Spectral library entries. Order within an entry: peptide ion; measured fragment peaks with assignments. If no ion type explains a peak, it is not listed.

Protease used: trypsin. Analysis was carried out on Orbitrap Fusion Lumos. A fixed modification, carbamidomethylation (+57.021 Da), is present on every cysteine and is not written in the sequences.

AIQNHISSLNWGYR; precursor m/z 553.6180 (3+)
101.071	5	imm Q
110.071	15	imm H
136.076	9	imm Y
157.133	100	a2
158.093	6	y1-NH3
159.091	34	imm W
175.119	17	y1
185.128	15	b2
223.156	6	int(HI-CO)
224.113	4	int(NH-CO)
251.150	7	int(HI)
252.109	11	int(NH)
321.156	6	y2-NH3
338.182	10	y2
378.177	4	y3-NH3
380.166	22	int(QNH)
395.203	70	y3
448.230	8	y7^2
493.253	9	int(IQNH)
564.258	14	y4-NH3
564.285	24	b5
581.281	67	y4
608.299	6	y10-NH3^2
665.321	4	y11-NH3^2
673.829	4	y11^2
677.374	11	b6
678.297	12	y5-NH3
695.324	93	y5
728.860	10	y12-H2O^2
764.398	8	b7
808.408	10	y6
834.422	7	b8-NH3
851.431	12	b8
877.429	4	y7-H2O
878.407	5	y7-NH3
895.437	21	y7
946.506	6	b9-H2O
965.450	26	y8-NH3
982.471	97	y8
1078.548	20	b10
1095.557	31	y9
1232.618	21	y10
1457.701	40	y12-NH3
Certainty: 99%

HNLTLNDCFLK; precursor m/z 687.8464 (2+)
110.071	100	imm H
120.081	37	imm F
129.102	32	y1-H2O
130.086	21	y1-NH3
147.113	47	y1
224.112	7	a2
235.082	12	b2-NH3
252.109	43	b2
260.196	14	y2
347.183	18	b6^2
365.195	18	b3
404.694	5	b7^2
407.266	4	y3
448.229	9	b4-H2O
466.244	6	b4
567.304	30	y4
579.334	10	b5
796.365	11	y6
909.457	7	y7
951.404	7	b8-NH3
968.428	8	b8
969.431	9	b8 13C
1010.499	24	y8
1123.579	23	y9
1237.622	34	y10
Certainty: 99%